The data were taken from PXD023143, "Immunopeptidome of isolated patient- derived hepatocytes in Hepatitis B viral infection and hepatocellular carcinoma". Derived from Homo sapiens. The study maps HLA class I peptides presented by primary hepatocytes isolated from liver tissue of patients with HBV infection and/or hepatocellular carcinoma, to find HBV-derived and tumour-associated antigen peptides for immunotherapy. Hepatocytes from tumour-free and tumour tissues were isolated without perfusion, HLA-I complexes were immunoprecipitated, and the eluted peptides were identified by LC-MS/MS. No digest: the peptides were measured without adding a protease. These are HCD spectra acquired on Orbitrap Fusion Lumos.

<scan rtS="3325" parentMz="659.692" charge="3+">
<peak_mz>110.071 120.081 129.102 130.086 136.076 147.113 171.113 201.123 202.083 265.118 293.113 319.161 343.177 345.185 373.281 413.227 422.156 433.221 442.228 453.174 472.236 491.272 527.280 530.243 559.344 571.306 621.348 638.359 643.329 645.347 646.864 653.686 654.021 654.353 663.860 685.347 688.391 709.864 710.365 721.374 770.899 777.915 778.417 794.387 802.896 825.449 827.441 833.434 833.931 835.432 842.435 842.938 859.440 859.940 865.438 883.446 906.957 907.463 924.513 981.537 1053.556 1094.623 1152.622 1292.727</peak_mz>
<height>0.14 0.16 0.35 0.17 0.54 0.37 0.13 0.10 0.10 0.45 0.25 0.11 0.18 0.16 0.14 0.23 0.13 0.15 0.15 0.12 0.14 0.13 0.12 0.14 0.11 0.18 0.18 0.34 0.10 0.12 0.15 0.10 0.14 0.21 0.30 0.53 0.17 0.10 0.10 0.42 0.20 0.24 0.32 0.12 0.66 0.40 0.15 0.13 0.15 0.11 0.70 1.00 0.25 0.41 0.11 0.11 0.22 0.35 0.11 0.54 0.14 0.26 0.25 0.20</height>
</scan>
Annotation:
802.896	b15++
981.537	y9+
685.347	b6+
859.940	b16++ iso1
825.449	y7+
147.113	y1+
129.102	y1-H2O+
907.463	b17-NH3++
638.359	y12-NH3++
1094.623	y10+
1152.622	b11+
859.440	b16++
413.227	y7++
654.353	precursor-NH3+++ iso1
1292.727	y12+
621.348	b6-CH4SO+
343.177	b6++
571.306	b5+
130.086	y1-NH3+
688.391	y6+
442.228	b8++
646.864	y12++
433.221	b8-H2O++
110.071	imm. H
654.021	precursor-NH3+++
373.281	y3+
1053.556	b10+
472.236	b4+
171.113	LG internal
491.272	y9++
453.174	HEAD internal
645.347	b12++
527.280	b10++
794.387	b15-NH3++
865.438	b8-H2O+
559.344	y5+
924.513	y8+
883.446	b8+
653.686	precursor-H2O+++
710.365	b13++ iso1
709.864	b13++
Matches:
  RAPM(ox)VNPTLGVHEADLLK: secure
Modified residues: oxidation on M4 | Elemental formula: C86H145N25O26S | Share of listed intensity explained: 59% | Bond coverage: 12 of 17 | Protein match: NAD(P) transhydrogenase, mitochondrial (NNT, Q13423) | Observed mass: 1976.054 Da | Order not shown by the fragments: R1-M4, P7-T8, A14-D15